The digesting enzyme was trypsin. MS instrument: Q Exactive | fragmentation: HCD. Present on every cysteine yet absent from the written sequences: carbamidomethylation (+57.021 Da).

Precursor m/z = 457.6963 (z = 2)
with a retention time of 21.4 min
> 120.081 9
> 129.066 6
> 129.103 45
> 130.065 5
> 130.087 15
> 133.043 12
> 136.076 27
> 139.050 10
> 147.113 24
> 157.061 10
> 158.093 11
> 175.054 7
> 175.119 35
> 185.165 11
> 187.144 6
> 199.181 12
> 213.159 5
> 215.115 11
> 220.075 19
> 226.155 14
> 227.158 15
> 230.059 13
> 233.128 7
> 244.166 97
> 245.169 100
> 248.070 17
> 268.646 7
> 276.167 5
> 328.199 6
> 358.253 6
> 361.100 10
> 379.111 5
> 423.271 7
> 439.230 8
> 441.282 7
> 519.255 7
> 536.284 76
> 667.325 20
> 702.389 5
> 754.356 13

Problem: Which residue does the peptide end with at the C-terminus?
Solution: Arginine, i.e. R.

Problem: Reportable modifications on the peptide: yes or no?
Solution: No, nothing to report.

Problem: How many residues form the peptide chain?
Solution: Its length is 7 residues.

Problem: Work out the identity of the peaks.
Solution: 133.043 a1+, 136.076 Imm-Y, 158.093 y1-NH3+, 175.119 y1+, 220.075 a2+, 230.059 b2-H2O+, 248.070 b2+, 268.646 y4++, 276.167 y2+, 361.100 b3-H2O+, 379.111 b3+, 439.230 y3+, 519.255 y4-NH3+, 536.284 y4+, 667.325 y5+, 754.356 y6+

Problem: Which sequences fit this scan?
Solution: CSMPYTR (0.99)

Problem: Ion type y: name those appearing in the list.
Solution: y1, y2, y3, y4, y5 and y6.

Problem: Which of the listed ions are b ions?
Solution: b2 and b3.

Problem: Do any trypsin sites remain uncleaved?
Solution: No missed sites.